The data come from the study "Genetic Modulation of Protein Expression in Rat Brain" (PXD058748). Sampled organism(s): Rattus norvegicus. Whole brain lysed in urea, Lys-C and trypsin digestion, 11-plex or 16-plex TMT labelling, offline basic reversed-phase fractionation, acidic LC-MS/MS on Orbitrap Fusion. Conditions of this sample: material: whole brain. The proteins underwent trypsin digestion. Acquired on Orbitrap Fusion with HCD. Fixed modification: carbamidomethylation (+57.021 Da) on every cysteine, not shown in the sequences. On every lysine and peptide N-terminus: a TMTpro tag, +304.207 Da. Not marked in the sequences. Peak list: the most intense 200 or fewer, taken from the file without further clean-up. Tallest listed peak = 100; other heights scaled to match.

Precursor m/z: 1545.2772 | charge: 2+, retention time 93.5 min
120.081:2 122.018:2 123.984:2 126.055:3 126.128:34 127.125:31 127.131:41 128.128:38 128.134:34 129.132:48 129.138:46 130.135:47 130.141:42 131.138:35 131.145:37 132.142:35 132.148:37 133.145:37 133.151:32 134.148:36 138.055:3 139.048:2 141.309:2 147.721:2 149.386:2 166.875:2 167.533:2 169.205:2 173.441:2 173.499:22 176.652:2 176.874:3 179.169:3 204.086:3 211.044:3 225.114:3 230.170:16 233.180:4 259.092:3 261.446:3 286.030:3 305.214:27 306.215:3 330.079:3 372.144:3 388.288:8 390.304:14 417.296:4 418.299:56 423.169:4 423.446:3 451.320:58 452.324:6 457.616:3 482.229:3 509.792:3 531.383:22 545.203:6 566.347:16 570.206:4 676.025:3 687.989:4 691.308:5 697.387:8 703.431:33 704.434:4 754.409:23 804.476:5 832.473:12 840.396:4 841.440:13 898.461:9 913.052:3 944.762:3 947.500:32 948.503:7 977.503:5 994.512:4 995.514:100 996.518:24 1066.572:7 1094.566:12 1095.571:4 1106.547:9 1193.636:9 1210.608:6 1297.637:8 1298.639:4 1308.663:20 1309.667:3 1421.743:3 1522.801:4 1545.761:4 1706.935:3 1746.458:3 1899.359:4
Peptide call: LLGDEDFVDLEELSSQPGSGMDK (very high, 99%)
Formula: C121[13C]14H215N27[15N]4O48S | Theoretical neutral mass: 3088.5408 Da | Precursor error: -0.3 ppm | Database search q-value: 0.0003 | Observed mass: 3088.540 Da | Residues the ladder does not order: G3-D4, E11-L13, S15-Q16
Interpreted peaks: 995.514: y7 | 451.320: y1 | 418.299: b1 | 129.132: tag reporter | 130.135: tag reporter | 129.138: tag reporter | 130.141: tag reporter | 127.131: tag reporter | 128.128: tag reporter | 131.145: tag reporter | 132.148: tag reporter | 133.145: tag reporter | 134.148: tag reporter | 131.138: tag reporter | 132.142: tag reporter | 128.134: tag reporter | 126.128: tag reporter | 703.431: b4 | 947.500: b6 | 133.151: tag reporter | 127.125: tag reporter | 305.214: tag ion | 996.518: y7 M+1 | 754.409: y4 | 531.383: b2 | 1308.663: b9 | 566.347: y2 | 390.304: a1 | 841.440: y5 | 832.473: b5 | 1094.566: b7 | 1106.547: y8-NH3 | 1193.636: b8 | 898.461: y6 | 1297.637: y10 | 697.387: y3 | 948.503: b6 M+1 | 1066.572: a7 | 452.324: y1 M+1 | 1210.608: y9 | 545.203: int. PGSGMD | 977.503: y7-H2O | 804.476: a5 | 704.434: b4 M+1 | 1095.571: b7 M+1 | 1298.639: y10 M+1 | 1309.667: b9 M+1 | 259.092: int. EE | 1421.743: b10 | 306.215: tag ion M+1 | 120.081: immonium F